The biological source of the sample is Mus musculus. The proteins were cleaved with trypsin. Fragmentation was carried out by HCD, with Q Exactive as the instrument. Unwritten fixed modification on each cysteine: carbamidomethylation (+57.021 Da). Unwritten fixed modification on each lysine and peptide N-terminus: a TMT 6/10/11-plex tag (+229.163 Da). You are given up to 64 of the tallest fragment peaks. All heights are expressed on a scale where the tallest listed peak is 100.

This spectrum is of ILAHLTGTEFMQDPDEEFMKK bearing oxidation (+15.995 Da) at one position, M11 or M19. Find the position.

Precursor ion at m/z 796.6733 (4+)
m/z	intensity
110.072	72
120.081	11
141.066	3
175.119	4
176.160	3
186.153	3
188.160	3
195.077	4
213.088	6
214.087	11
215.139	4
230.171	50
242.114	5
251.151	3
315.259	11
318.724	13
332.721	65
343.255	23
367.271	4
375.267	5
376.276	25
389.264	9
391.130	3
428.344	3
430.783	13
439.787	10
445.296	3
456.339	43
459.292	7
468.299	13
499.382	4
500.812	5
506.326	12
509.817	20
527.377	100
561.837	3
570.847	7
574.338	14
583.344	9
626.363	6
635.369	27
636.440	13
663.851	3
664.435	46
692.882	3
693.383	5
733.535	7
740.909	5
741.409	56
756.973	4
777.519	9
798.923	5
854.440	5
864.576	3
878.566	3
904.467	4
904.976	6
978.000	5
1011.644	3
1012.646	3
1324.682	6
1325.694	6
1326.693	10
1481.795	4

Modification at M11 explains y4++ at 506.326, y6++ at 635.369 and y8++ at 741.409; modification at M19 does not. The modified residue is M11: ILAHLTGTEFM[+15.9949]QDPDEEFMKK.

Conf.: 99%
Fragment ions: 527.38 (b3+), 110.07 (Imm-H), 332.72 (b4++), 741.41 (y8++), 230.17 (whole tag), 664.44 (b4+), 456.34 (b2+), 635.37 (y6++), 376.28 (y1+), 343.26 (b1+), 509.82 (b8-H2O++), 574.34 (b9-H2O++), 430.78 (b6-H2O++), 468.30 (b7++), 636.44 (a4+), 506.33 (y4++), 120.08 (Imm-F), 315.26 (a1+), 439.79 (b6++), 389.26 (b5++), 583.34 (b9++), 777.52 (b5+), 570.85 (y5++), 459.29 (b7-H2O++), 733.54 (y2+), 213.09 (int(DP)), 626.36 (y6-H2O++), 854.44 (y10-NH3++), 693.38 (y7++ isotope), 798.92 (y9++), 215.14 (int(LT)), 499.38 (a3+), 367.27 (y2++), 878.57 (b6+), 251.15 (int(HL)), 1012.65 (y4+ isotope), 391.13 (int(M[+15.9949]QD)), 561.84 (y5-H2O++), 1011.64 (y4+), 692.88 (y7++), 428.34 (a2+), 864.58 (y3+)